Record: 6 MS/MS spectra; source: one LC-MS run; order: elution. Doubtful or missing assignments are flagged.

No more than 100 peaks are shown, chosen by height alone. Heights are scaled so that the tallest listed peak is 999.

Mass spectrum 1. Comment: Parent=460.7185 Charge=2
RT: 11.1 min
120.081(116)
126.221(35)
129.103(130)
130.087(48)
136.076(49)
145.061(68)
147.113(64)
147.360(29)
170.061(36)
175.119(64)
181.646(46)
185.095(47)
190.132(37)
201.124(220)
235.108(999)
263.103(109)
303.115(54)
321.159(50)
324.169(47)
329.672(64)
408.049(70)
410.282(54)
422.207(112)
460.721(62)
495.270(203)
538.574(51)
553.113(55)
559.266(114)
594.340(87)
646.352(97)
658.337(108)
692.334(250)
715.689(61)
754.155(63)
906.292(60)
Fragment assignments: {"120.081": "imm F", "129.103": "y1-H2O", "130.087": "y1-NH3", "147.113": "y1", "235.108": "a2", "263.103": "b2", "321.159": "y5-NH3(2+)", "329.672": "y5(2+)", "422.207": "y3", "460.721": "prec(2+)", "495.270": "y4-CH4SO", "559.266": "y4", "594.340": "y5-CH4SO", "658.337": "y5"}
Assignment: DFVHM(+15.99)QK
Conf.: favoured, 75%
Also possible: other (outside chance, 25%)

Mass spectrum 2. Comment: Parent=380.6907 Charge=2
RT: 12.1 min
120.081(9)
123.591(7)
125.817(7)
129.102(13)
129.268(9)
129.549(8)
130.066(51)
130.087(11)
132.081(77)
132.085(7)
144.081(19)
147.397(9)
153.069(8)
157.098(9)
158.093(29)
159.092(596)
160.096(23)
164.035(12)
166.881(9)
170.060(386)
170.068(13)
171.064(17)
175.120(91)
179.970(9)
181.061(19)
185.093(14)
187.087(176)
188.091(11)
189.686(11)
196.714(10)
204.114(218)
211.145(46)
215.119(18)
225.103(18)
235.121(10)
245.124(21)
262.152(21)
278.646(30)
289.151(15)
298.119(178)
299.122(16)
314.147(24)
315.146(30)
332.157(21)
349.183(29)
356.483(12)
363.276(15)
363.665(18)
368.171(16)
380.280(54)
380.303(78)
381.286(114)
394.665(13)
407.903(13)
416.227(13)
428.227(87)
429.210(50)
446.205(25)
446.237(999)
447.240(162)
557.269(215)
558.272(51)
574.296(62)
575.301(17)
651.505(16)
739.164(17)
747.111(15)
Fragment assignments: -
Assignment: unknown

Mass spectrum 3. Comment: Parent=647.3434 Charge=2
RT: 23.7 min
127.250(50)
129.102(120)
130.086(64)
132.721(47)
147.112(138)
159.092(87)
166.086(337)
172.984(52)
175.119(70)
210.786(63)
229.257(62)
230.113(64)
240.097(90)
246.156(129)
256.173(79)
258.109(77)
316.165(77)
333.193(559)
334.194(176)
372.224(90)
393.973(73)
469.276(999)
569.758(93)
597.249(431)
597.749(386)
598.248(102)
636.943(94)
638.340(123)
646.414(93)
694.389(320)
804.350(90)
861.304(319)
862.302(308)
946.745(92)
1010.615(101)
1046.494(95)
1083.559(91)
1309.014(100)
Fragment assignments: {"129.102": "y1-H2O", "130.086": "y1-NH3", "147.112": "y1", "230.113": "a2", "240.097": "b2-H2O", "258.109": "b2", "372.224": "y3", "469.276": "y4", "638.340": "prec-H2O(2+)", "694.389": "y6"}
Assignment: QELTQPQPPQK
Conf.: probable, 95%
Also possible: -
Matched intensity: 33% | Taxon: Candidatus Thiodictyon | Order not shown by the fragments: Q1-E2, L3-Q5, P6-Q7, P9-Q10

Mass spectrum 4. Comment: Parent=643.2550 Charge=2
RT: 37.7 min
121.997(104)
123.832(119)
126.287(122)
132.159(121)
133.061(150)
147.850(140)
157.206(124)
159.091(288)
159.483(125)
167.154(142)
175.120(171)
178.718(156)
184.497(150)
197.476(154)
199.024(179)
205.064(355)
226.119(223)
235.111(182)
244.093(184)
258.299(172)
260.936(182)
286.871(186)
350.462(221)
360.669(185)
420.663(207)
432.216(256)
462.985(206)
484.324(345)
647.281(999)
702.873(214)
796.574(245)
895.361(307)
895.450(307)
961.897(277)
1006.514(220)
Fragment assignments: {"159.091": "imm W", "175.120": "y1", "205.064": "b2", "647.281": "y5", "895.361": "y7"}
Assignment: GM(+15.99)WTM(+15.99)PDEMR
Conf.: favoured, 70%
Also possible: other (outside chance, 30%)

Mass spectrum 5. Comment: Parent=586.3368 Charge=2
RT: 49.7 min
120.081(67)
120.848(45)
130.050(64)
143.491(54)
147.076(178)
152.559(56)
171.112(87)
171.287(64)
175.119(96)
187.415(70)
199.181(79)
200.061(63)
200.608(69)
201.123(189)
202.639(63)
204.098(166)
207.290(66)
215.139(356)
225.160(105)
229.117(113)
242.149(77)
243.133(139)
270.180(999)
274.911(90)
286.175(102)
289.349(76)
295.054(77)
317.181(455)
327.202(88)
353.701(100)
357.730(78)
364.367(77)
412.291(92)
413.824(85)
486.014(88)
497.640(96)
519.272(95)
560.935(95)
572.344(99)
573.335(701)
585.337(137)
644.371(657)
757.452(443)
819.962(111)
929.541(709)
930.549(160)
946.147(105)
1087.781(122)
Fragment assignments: {"175.119": "y1", "215.139": "a2", "243.133": "b2", "286.175": "internal-TAL", "573.335": "y5", "644.371": "y6", "757.452": "y7", "929.541": "y9", "930.549": "y9 13C"}
Assignment: IETALAPSLTR
Conf.: probable, 85%
Also possible: other (outside chance, 15%)
Matched intensity: 41% | Taxon: Candidatus Thiodictyon | Order not shown by the fragments: I1-E2, T3-A4, P7-T10

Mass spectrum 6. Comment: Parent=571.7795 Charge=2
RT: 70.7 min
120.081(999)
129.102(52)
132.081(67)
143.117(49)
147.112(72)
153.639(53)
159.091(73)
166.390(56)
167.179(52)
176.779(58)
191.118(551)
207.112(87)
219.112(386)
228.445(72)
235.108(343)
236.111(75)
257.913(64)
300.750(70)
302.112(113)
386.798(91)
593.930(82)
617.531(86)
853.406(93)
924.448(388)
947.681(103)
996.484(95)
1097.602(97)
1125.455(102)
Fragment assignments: {"120.081": "imm F", "129.102": "y1-H2O", "147.112": "y1", "159.091": "imm W", "191.118": "a2", "219.112": "b2", "302.112": "internal-WD", "853.406": "y6", "924.448": "y7"}
Assignment: FAAWDYLEK
Conf.: uncertain, 60%
Also possible: other (uncertain, 40%)

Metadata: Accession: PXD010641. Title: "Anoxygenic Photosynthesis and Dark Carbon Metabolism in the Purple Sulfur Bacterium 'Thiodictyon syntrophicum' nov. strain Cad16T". Source species: Candidatus Thiodictyon syntrophicum str. Cad16. Recorded for this sample: strain: Cad16T; genome: GCA_002813775.1; material: cells from in situ dialysis bag culture; medium: autotrophic Pfennig's medium II; setting: Lake Cadagno chemocline, in situ. The digest was prepared with trypsin. Acquisition details: instrument Q Exactive, fragmentation HCD.